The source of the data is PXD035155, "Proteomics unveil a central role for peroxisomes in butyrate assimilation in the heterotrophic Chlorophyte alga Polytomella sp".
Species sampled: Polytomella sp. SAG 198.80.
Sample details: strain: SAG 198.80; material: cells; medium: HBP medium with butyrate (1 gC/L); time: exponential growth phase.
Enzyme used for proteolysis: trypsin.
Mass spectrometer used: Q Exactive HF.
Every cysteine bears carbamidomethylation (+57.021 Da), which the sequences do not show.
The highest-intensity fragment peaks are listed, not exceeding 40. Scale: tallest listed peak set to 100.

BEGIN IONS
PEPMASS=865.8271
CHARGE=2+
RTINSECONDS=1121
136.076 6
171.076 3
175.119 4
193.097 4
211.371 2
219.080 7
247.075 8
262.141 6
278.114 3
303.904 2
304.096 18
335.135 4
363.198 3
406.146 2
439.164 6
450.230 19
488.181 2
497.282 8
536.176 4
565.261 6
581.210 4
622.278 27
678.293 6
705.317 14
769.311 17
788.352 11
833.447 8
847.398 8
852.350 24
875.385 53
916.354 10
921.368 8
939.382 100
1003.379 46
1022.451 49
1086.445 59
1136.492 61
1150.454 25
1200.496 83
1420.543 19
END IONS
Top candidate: DMGYNFSM[+15.9949]M[+15.9949]GDSTSR
Certainty: 0.99
Next best: none in contention
PTMs: oxidation on M8 and oxidation on M9; Elemental formula: C68H103N19O28S3; Monoisotopic mass: 1729.6382 Da; Cleavages seen: 11 of 14; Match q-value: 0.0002; From protein: H(+)-transporting two-sector ATPase (PPAR00522_LOCUS7494, A0A6U0VAK8); Neutral mass: 1729.640 Da
Assignments: [(136.076, "imm. Y"), (175.119, "y1"), (219.080, "a2"), (247.075, "b2"), (304.096, "b3"), (335.135, "GYN internal"), (363.198, "y3"), (450.230, "y4"), (565.261, "y5"), (581.210, "b5"), (622.278, "y6"), (705.317, "y7-64"), (769.311, "y7"), (852.350, "y8-64"), (916.354, "y8"), (939.382, "y9-64"), (1003.379, "y9"), (1086.445, "y10-64"), (1150.454, "y10"), (1200.496, "y11-64")]